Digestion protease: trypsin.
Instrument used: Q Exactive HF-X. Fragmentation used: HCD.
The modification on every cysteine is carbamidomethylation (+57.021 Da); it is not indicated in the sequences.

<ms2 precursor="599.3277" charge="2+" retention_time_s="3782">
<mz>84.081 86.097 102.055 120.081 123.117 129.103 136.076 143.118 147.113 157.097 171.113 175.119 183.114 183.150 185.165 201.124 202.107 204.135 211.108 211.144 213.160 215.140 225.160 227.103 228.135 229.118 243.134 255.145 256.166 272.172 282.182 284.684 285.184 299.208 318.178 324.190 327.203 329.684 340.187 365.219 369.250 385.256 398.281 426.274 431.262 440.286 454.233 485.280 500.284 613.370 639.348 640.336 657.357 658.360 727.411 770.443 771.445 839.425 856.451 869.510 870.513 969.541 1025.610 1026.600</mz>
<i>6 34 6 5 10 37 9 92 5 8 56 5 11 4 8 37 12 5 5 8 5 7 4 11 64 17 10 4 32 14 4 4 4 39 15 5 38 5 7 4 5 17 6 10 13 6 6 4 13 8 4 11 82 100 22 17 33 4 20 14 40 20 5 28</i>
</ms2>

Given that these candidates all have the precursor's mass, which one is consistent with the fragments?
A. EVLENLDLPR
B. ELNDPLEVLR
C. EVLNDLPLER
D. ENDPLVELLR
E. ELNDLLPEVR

A fits best. The number of matched b and y ions is 9 for A, 2 for B, 5 for C, 1 for D and 4 for E.

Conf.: near certain, 99%
Fragment ions: 86.097 immonium L/I, 102.055 a(1), 175.119 y(1), 201.124 a(2), 211.108 b(2)-H2O, 229.118 b(2), 255.145 y(2)-NH3, 272.172 y(2), 324.190 b(3)-H2O, 385.256 y(3), 500.284 y(4), 613.370 y(5), 727.411 y(6), 839.425 y(7)-NH3, 856.451 y(7), 969.541 y(8)
Probably mixed in: AVGVVIPELNGK (2+, m/z 598.36): 147.113 y(1), 171.113 b(2), 204.135 y(2), 228.135 b(3), 318.178 y(3), 327.203 b(4), 426.274 b(5), 431.262 y(4), 657.357 y(6), 770.443 y(7), 869.510 y(8)